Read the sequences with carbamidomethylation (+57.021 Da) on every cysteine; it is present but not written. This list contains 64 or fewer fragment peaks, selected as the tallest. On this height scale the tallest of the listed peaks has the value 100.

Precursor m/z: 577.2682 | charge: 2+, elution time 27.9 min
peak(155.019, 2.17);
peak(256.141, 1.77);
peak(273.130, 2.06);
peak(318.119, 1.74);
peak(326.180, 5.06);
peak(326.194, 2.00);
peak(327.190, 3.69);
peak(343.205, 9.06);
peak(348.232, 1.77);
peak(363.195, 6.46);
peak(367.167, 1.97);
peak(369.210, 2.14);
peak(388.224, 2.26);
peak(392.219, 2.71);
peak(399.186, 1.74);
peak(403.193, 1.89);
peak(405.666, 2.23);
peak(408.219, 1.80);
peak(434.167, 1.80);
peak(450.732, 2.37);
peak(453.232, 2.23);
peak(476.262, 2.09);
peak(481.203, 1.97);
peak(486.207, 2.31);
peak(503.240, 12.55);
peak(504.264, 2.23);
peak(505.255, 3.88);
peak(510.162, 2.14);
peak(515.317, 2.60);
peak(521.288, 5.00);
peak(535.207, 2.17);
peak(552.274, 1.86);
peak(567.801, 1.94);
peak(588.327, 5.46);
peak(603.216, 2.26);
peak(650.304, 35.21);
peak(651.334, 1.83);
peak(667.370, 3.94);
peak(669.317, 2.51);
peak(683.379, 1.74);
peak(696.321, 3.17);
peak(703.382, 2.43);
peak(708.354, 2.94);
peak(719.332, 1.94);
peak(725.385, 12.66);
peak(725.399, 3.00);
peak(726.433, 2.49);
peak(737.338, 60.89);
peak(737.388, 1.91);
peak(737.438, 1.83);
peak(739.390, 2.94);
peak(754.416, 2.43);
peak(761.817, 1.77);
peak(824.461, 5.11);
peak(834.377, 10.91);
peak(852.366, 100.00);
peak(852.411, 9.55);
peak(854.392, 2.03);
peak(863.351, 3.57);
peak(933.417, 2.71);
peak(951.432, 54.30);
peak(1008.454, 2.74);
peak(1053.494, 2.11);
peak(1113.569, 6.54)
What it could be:
1) TTVDSFCPAR 99%
Chemical formula: C48H76N14O17S; Theoretical neutral mass: 1152.5234 Da; Precursor error: -1.3 ppm; Cleavages seen: 6 of 9; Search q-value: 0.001; Precursor neutral mass: 1152.522 Da
Peak labels: 326.180 = y3-17, 343.205 = y3, 399.186 = b4-18, 486.207 = y4-17, 503.240 = y4, 510.162 = internal-DSFC, 650.304 = y5, 719.332 = y6-18, 737.338 = y6, 852.366 = y7, 933.417 = y8-18, 951.432 = y8

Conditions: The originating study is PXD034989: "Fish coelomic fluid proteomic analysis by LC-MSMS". The protease here was trypsin. Data were collected on timsTOF Pro.